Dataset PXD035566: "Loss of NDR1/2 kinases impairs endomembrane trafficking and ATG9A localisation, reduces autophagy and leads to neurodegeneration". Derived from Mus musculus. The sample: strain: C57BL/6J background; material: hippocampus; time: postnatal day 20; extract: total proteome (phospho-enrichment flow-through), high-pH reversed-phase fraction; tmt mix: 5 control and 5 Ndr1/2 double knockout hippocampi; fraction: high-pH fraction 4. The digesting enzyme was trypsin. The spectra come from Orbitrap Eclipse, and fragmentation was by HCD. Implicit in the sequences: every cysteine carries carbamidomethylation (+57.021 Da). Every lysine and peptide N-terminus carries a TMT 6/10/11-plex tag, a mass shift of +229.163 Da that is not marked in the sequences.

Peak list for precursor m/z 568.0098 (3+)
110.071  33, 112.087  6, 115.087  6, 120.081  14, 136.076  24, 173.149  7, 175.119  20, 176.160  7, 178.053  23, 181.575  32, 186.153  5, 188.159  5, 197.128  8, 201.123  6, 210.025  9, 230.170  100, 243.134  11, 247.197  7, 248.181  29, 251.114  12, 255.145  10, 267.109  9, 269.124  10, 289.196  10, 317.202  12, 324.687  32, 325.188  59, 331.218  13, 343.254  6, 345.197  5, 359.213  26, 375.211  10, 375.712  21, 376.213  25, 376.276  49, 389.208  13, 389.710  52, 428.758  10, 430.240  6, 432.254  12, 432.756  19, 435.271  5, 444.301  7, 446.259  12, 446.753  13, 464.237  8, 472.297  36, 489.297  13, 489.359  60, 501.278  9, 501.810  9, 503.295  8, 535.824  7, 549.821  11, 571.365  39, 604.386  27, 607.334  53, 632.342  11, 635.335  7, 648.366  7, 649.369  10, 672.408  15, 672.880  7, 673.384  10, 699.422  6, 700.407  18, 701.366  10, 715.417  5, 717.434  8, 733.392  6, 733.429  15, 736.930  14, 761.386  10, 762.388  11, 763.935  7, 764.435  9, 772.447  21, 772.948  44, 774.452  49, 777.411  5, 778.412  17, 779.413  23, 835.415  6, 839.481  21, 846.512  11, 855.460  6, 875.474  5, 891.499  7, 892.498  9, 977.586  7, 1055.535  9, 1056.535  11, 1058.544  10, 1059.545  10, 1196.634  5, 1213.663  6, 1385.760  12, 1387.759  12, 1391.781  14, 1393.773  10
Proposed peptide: ELVERLEDLK
Confidence: very strong, 99%
Alternatives: none close
Mods: only the fixed ones
Monoisotopic mass: 1701.0078 Da
Mass error: -0.2 ppm
Cleavages seen: 9 of 9
Marked peaks:
230.170 cleaved tag
489.359 y2
607.334 b8²⁺
376.276 y1
571.365 b3
472.297 b2
604.386 y3
359.213 b1
839.481 b5-NH3
700.407 b4
733.429 y4
672.408 y9²⁺
331.218 a1
549.821 b7²⁺
846.512 y5
428.758 b5²⁺
501.810 y6²⁺
444.301 a2
112.087 imm. R-NH3
1213.663 b8
1196.634 b8-NH3
715.417 y4-H2O